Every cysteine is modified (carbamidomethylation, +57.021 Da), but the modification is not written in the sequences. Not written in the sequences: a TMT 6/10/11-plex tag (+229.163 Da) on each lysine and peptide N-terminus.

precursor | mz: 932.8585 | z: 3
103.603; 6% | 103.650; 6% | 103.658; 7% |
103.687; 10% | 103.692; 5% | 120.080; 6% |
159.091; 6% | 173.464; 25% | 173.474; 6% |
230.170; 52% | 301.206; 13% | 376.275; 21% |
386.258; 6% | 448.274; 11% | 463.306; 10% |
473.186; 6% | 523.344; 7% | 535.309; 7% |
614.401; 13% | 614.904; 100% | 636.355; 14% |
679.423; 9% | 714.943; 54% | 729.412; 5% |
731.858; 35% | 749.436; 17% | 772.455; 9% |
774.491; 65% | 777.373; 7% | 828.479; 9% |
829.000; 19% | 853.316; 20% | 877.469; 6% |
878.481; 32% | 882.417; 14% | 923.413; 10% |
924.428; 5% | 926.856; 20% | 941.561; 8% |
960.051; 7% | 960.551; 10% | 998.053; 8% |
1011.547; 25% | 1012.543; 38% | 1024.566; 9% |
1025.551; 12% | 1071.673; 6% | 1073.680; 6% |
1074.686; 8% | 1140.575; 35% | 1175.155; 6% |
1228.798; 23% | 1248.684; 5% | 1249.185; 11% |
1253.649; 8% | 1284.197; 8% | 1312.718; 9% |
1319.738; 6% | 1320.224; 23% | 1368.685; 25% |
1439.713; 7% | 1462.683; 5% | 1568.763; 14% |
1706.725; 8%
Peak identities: 376.28 is y1 +K; 463.31 is y2 +S; 774.49 is y5 +PTL; 1228.80 is y7 +PK; 614.90 is y7++; 679.42 is y8++ +E; 714.94 is y9++ +A; 772.46 is y10++ +D; 829.00 is y11++ +I; 960.05 is y13++ +FD; 1024.57 is y14++ +E; 1175.16 is y17++ +STL; 1248.68 is y18++ +F; 301.21 is b1 +A; 448.27 is b2 +F; 535.31 is b3 +S; 636.36 is b4 +T; 749.44 is b5 +L; 878.48 is b6 +E; 1025.55 is b7 +F; 1140.58 is b8 +D; 1253.65 is b9 +I; 1368.69 is b10 +D; 1439.71 is b11 +A; 1568.76 is b12 +E; 926.86 is prec-H2O+++; 120.08 is imm. F; 230.17 is intact tag; 960.55 is y13++ 13C; 1249.19 is y18++ 13C
Proposed sequence: AFSTLEFDIDAEPKPTLSK
Estimated confidence: 99%
Formula: C120[13C]12H209N24[15N]3O38; Monoisotopic mass: 2795.5565 Da; Precursor mass error: -1.0 ppm; Protein's organism: Chaetomium thermophilum; Residues the ladder does not order: P13-K14, P15-L17

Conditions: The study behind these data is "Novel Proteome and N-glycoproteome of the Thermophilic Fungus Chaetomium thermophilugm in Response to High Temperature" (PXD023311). The origin of the sample is Thermochaetoides thermophila. Cleavage enzyme: trypsin. Measured on Q Exactive Plus (HCD).